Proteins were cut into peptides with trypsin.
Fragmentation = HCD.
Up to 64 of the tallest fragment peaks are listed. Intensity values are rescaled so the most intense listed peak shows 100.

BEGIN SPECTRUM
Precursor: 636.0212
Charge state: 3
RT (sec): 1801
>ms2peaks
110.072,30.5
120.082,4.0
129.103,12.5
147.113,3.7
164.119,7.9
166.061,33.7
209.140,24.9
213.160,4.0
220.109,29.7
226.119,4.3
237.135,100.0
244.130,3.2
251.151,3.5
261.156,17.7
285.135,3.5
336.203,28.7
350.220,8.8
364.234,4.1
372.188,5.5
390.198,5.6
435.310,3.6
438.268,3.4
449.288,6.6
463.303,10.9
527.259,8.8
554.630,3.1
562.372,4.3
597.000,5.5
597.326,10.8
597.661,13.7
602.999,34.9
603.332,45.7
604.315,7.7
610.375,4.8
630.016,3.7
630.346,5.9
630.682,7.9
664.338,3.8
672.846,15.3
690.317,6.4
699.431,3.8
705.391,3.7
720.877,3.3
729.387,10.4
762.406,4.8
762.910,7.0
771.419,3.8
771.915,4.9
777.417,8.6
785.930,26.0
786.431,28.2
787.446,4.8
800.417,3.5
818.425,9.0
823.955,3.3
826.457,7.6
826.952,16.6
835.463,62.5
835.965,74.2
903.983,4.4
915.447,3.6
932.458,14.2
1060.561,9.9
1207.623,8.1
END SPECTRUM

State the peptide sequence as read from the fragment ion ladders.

The precursor, m/z 636.0212 with charge state 3+, has neutral mass 1905.042 Da.

Start at 19.018 (water plus a proton) and follow the y series from the C-terminus:
y1 147.113: +128.095 = K
y2 261.156: +114.043 = N
y3 390.198: +129.042 = E
y4 527.259: +137.061 = H
y5 690.317: +163.058 = Y
y6 818.425: +128.108 = K
y7 932.458: +114.033 = N
y8 1060.561: +128.103 = K
y9 1207.623: +147.062 = F
How far from the last y ion to MH+? 698.43 = a gap of unknown composition

Here is the b series, read from the N-terminus and starting from a proton (1.007):
b2 237.135: +236.128 = possibly H + V
b3 336.203: +99.068 = V
b4 449.288: +113.085 = L/I
b5 562.372: +113.084 = L/I
b6 699.431: +137.059 = H

These steps get as far as [236.128 Da]VLLHFKNKYHENK, leaving the gaps open. L stands for leucine or isoleucine, which have the same mass.

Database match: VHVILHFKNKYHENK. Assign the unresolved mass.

- VH: calculated 236.127, observed 236.128
The peptide's calculated mass is 1905.037 Da.

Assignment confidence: 99%
Peak labels:
m/z 237.135: b2
m/z 835.965: y13^2 iso1
m/z 835.463: y13^2
m/z 603.332: y14^3 iso1
m/z 602.999: y14^3
m/z 110.072: imm. H
m/z 336.203: b3
m/z 786.431: y12^2 iso1
m/z 785.930: y12^2
m/z 209.140: a2
m/z 261.156: y2
m/z 826.952: y13-NH3^2
m/z 672.846: y10^2
m/z 932.458: y7
m/z 129.103: y1-H2O
m/z 463.303: internal HVIL
m/z 729.387: y11^2
m/z 1060.561: y8
m/z 818.425: y6
m/z 527.259: y4
m/z 350.220: b6^2
m/z 777.417: y12-NH3^2
m/z 1207.623: y9
m/z 630.682: prec-NH3^3 iso1
m/z 604.315: y9^2
m/z 826.457: y13-H2O^2
m/z 449.288: b4
m/z 690.317: y5
m/z 630.346: prec-NH3^3
m/z 390.198: y3
m/z 372.188: y3-H2O
m/z 562.372: b5
m/z 364.234: internal ILH
m/z 213.160: internal VI
m/z 120.082: imm. F
m/z 699.431: b6
m/z 664.338: y10-NH3^2
m/z 630.016: prec-H2O^3
m/z 147.113: y1
m/z 251.151: internal LH
m/z 285.135: internal HF
m/z 720.877: y11-NH3^2
m/z 244.130: y2-NH3